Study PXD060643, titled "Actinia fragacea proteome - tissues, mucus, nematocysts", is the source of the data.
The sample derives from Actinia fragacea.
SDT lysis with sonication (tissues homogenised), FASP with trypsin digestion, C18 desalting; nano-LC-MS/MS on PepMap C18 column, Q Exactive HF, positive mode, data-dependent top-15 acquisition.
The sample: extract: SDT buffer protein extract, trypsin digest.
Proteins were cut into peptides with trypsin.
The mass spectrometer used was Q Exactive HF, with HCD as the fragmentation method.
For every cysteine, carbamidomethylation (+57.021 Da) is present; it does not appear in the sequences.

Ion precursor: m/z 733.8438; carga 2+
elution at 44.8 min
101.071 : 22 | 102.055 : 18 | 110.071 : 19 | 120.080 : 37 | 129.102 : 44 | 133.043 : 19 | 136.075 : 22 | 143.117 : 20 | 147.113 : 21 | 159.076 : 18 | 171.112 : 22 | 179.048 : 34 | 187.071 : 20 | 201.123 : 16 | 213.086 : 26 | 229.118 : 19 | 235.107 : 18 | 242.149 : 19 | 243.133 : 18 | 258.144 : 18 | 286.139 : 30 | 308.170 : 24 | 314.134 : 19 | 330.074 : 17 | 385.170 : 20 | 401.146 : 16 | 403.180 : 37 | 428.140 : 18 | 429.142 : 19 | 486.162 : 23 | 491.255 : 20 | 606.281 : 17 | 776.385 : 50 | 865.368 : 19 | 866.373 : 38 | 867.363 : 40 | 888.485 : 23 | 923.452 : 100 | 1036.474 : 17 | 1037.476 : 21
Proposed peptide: SGADNVFGLDATSGR, probability 85%
Formula: C60H95N19O24; Calculated monoisotopic mass: 1465.6797 Da; Explained intensity: 27%; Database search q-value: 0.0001; Precursor neutral mass: 1465.673 Da; Cleavage: one end was not made by the enzyme; Order not shown by the fragments: S1-V6, G8-L9, A11-R15
Ions assigned: 923.452 is y9; 776.385 is y8; 120.080 is imm. F; 286.139 is int. GLD; 491.255 is y5; 428.140 is b5-NH3; 606.281 is y6